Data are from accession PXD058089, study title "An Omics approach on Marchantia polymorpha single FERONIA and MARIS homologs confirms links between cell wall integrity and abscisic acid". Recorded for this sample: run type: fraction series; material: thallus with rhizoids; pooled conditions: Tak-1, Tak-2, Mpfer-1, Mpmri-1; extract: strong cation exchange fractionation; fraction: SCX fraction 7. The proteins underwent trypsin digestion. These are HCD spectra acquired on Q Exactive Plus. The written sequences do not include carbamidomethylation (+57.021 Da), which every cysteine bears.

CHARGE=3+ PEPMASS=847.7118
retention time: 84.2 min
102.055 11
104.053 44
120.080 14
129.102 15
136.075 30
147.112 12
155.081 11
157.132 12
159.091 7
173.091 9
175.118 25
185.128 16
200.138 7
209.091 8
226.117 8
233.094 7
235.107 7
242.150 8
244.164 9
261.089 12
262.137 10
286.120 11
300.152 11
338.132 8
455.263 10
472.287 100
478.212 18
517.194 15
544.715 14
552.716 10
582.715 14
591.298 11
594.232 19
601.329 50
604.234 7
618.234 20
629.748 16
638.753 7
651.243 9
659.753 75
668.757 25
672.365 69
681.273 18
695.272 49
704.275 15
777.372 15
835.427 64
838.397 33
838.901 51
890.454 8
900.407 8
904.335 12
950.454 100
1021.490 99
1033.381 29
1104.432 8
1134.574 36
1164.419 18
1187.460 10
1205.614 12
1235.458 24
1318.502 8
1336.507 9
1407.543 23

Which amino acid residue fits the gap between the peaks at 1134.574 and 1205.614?
The separation is 71.040, consistent with alanine (A) at residue mass 71.037.

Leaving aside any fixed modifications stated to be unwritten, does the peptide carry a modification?
No modifications to list.

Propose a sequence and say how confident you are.
MEENREDEMATALADYAEPLSR (confident)

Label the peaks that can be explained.
imm. E	102.055
imm. M	104.053
imm. Y	136.075
int(AT-H2O)	155.081
int(AL-CO)	157.132
int(AT)	173.091
y1+	175.118
int(AL)	185.128
a2+	233.094
int(YA)	235.107
b2+	261.089
int(LAD)	300.152
y4-NH3+	455.263
y4+	472.287
b8++	517.194
b9++	582.715
y5+	601.329
b10++	618.234
b11-H2O++	659.753
b11++	668.757
y6+	672.365
b12-H2O++	695.272
b12++	704.275
y7+	835.427
b7+	904.335
y8+	950.454
y9+	1021.490
b8+	1033.381
y10+	1134.574
b9+	1164.419
y11+	1205.614
b10+	1235.458
b11-H2O+	1318.502
b11+	1336.507
b12+	1407.543

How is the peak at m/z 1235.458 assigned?
m/z 1235.458 represents b10+, namely the first 10 residues (MEENREDEMA), charge 1+.

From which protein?
RNA polymerase II-associated protein 1 C-terminal domain-containing protein (AXG93_2515s1080, A0A176W568), residues 86 to 107 (not unique: other genes encoding it, 1).

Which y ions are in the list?
y1, y4, y5, y6, y7, y8, y9, y10 and y11.

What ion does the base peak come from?
The identity of the m/z 472.287 peak is y4+: the last 4 residues (PLSR), charge 1+.